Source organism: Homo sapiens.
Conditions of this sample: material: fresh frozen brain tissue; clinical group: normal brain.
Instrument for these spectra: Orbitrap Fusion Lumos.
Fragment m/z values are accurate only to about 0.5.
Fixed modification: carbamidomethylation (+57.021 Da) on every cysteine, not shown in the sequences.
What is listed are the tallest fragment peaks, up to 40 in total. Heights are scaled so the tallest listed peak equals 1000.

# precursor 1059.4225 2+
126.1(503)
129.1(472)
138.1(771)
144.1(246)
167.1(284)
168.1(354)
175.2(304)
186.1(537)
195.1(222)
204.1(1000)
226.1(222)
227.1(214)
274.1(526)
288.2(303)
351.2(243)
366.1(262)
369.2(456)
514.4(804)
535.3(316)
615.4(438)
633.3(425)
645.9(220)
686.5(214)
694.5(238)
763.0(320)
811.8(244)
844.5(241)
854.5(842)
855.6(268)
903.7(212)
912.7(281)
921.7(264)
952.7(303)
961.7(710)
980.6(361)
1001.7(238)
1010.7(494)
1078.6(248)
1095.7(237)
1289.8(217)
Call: GNKS[Phospho]PS[Phospho]PPDGS[Phospho]PAATPEIR
Probability: 98%
Alternative assignments: none in contention
Chemical formula: C79H131N24O38P3
Matched intensity: 40%
Organism: Homo sapiens
Order taken from the database: G1-S6, P7-D9, G10-S11, P12-A13, P16-E17
Matched peaks:
126.1(503) (none)
129.1(472) (none)
138.1(771) (none)
144.1(246) (a2)
167.1(284) (none)
168.1(354) (none)
175.2(304) (y1)
186.1(537) (none)
195.1(222) (none)
204.1(1000) (none)
226.1(222) (none)
227.1(214) (none)
274.1(526) (none)
288.2(303) (y2)
351.2(243) (none)
366.1(262) (none)
369.2(456) (b4-H3PO4)
514.4(804) (y4)
535.3(316) (none)
615.4(438) (y5)
633.3(425) (b6-H3PO4)
645.9(220) (none)
686.5(214) (y6)
694.5(238) (y13++)
763.0(320) (none)
811.8(244) (none)
844.5(241) (none)
854.5(842) (y8)
855.6(268) (y8 iso1)
903.7(212) (none)
912.7(281) (none)
921.7(264) (none)
952.7(303) (none)
961.7(710) (none)
980.6(361) (y10-H3PO4)
1001.7(238) (none)
1010.7(494) (p-H3PO4++)
1078.6(248) (y10)
1095.7(237) (y11-H3PO4)
1289.8(217) (y13-H3PO4)